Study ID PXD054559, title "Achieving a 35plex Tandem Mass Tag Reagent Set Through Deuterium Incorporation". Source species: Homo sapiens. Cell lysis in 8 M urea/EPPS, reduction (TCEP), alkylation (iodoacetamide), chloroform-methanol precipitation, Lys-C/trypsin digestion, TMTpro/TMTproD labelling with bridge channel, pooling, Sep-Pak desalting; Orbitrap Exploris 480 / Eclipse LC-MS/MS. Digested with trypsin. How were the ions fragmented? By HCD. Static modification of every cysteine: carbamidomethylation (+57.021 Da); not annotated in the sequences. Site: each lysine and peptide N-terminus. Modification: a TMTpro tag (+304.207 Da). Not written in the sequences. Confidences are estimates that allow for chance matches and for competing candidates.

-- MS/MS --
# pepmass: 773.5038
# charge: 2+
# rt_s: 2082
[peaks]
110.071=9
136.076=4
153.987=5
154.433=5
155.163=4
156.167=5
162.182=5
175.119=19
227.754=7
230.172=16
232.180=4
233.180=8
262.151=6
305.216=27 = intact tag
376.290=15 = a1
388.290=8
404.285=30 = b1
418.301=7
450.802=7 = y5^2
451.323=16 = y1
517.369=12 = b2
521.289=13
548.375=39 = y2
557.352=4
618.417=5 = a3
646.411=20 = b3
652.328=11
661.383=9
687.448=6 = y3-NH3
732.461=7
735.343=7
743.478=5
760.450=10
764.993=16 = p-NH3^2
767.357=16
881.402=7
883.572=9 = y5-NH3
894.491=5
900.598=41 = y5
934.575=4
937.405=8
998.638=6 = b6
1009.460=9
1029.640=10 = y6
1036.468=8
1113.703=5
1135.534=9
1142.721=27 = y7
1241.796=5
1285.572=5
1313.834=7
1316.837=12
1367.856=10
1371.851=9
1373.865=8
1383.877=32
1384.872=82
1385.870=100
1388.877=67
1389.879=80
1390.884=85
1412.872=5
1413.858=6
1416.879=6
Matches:
1. VLEPVRPK, very strong, 99%
Formula: C59[13C]14H126N14[15N]4O17
Theoretical neutral mass: 1544.9899 Da
Mass error: +2.0 ppm
Matched intensity: 27%
Backbone bonds with an ion: 5 of 7
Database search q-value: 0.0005
Source protein: 2-aminoethanethiol dioxygenase (ADO, Q96SZ5)
Position in protein: 225-232
Observed mass: 1544.993 Da